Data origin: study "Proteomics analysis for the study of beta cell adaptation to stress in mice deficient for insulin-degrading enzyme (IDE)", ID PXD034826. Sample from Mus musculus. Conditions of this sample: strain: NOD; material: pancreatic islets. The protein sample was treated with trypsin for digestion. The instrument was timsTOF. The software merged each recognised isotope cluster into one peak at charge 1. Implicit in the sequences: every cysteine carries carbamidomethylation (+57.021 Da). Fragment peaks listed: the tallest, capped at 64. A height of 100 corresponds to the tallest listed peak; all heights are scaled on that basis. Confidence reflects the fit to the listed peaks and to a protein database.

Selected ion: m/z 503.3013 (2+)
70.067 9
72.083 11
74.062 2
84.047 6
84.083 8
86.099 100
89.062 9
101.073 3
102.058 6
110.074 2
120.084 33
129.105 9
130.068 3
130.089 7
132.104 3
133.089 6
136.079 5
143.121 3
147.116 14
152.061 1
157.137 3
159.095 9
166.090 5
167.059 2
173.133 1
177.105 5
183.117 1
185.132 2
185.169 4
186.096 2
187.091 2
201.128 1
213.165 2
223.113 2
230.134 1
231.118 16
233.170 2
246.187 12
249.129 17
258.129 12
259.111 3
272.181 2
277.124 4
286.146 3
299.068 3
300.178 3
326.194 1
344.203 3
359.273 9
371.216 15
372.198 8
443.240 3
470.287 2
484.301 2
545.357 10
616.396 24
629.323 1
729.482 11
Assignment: EFIDLLKK (0.35) or EFIDILKK (0.35)
I/L variants: identical fragment masses.
Observed mass: 1004.588 Da
Matched peaks (top candidate):
* 86.10 = imm. L/I
* 120.08 = imm. F
* 259.11 = b(2)-H2O
* 277.12 = b(2)
* 372.20 = b(3)-H2O
* 616.40 = y(5)
* 729.48 = y(6)